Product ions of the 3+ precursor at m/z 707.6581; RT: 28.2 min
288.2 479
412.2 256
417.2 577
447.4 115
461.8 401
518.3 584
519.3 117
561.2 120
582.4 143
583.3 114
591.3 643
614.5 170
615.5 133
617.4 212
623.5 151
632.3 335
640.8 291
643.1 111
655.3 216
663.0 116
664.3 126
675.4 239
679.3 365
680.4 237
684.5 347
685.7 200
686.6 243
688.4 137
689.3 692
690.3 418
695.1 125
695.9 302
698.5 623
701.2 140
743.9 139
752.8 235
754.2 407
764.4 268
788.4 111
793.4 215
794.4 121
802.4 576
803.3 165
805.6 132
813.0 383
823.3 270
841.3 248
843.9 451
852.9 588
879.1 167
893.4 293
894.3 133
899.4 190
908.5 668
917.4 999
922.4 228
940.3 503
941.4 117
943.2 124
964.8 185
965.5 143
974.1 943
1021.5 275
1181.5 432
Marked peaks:
ion	m/z
y2	288.2
y3	417.2
y4	518.3
y5	617.4
y6	764.4
y7	893.4
y7(2+)	447.4
y8	1021.5
y9	1181.5
y9(2+)	591.3
y10(2+)	640.8
y11(2+)	684.5
b6	655.3
b7	754.2
b8	841.3
b9	940.3
b12(2+)	679.3
b13(2+)	752.8
b14(2+)	802.4
b15(2+)	852.9
b16(2+)	917.4
b17(2+)	974.1
y9-H2O(2+)	582.4
y11-H2O(2+)	675.4
b8-H2O	823.3
b9-H2O	922.4
b9-H2O(2+)	461.8
b13-H2O(2+)	743.9
b14-H2O(2+)	793.4
b15-H2O(2+)	843.9
b16-H2O(2+)	908.5
b17-H2O(2+)	964.8
y4 isotope	519.3
y7 isotope	894.3
b9 isotope	941.4
Best candidate: HSEATEVSVC[+57.0215]QEM[+15.9949]VTELR
Confidence: 99%
Alternatives: none
Elemental formula: C85H141N25O34S2 | Theoretical neutral mass: 2119.9514 Da | Share of listed intensity explained: 67% | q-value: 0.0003

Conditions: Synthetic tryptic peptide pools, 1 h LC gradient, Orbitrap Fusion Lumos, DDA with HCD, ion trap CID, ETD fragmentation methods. Experimental condition: run type: standard; material: synthetic tryptic peptide pool. Spectra were acquired by CID fragmentation. Fragment m/z values are accurate only to about 0.5. Origin: chemical peptide synthesis.